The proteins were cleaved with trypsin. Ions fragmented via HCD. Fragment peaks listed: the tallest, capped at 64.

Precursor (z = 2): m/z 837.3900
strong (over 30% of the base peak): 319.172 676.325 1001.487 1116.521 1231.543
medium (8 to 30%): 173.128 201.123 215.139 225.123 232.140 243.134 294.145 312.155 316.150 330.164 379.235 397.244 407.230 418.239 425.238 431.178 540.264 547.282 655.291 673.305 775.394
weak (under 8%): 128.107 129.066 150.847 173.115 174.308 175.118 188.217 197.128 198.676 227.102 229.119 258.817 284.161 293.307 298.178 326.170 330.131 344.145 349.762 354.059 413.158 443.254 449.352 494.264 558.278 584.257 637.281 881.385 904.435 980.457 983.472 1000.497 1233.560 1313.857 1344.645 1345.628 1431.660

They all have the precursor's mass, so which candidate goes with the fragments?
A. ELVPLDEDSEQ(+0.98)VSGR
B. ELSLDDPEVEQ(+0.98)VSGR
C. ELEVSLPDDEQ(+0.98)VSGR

It is B, ELSLDDPEVEQ(+0.98)VSGR.

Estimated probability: 0.90
Peak annotations: 1001.487 = y(9); 1231.543 = y(11); 676.325 = y(6); 319.172 = y(3); 1116.521 = y(10); 312.155 = b(3)-H2O; 215.139 = a(2); 431.178 = int. SLDD; 173.128 = int. LS-CO; 316.150 = int. SLD; 201.123 = int. LS; 425.238 = b(4)-H2O; 547.282 = y(5); 418.239 = y(4); 775.394 = y(7); 225.123 = b(2)-H2O; 330.164 = b(3); 232.140 = y(2); 540.264 = b(5)-H2O; 243.134 = b(2); 673.305 = b(6); 655.291 = b(6)-H2O; 1431.660 = y(13); 227.102 = int. PE; 344.145 = int. LDD; 904.435 = y(8); 558.278 = b(5); 881.385 = b(8)-H2O; 326.170 = int. PEV; 980.457 = b(9)-H2O; 443.254 = b(4); 983.472 = y(9)-H2O; 175.118 = y(1); 584.257 = int. PEVEQ(+0.98); 229.119 = int. LD